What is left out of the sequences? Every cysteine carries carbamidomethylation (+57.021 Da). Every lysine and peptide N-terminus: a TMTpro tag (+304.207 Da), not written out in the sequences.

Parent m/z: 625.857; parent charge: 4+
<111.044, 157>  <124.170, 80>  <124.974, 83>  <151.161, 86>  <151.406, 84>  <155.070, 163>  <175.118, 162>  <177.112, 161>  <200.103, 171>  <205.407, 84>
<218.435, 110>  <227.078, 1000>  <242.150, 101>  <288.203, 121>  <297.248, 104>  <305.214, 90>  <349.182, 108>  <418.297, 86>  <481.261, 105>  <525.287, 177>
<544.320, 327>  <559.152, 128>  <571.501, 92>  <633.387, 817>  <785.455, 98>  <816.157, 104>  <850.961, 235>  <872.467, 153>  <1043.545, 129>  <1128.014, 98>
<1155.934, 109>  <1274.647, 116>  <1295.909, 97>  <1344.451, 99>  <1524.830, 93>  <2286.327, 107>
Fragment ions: y1 175.118 | y2 288.203 | y4 544.320 | y6 785.455 | y8 1043.545 | b1 418.297 | b3 633.387 | cleaved tag 305.214
Top candidate: LSQIQAQISALEEQLQQIR (90%)
Modified residues: only the fixed ones
Theoretical neutral mass: 2499.3981 Da
Bonds covered: 7 of 18
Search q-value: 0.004
From protein: Keratin, type I cytoskeletal 10 (KRT10, P13645)
Organism: Homo sapiens
Precursor neutral mass: 2499.399 Da
Termini: one end was not made by the enzyme
Residues whose order the peaks leave open: S2-Q3, I4-L11, Q14-L15

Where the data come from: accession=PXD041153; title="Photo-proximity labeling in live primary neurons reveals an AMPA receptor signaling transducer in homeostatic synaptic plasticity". The sample was sourced from Rattus norvegicus. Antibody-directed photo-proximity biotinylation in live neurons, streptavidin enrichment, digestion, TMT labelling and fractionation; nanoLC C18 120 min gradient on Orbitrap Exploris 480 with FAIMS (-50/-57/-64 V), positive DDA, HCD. The sample: material: primary neurons. Proteolysis was carried out with trypsin. The instrument used was Orbitrap Exploris 480. The peak lists were processed by MaxQuant, which moves fragments of known charge to their 1+ m/z.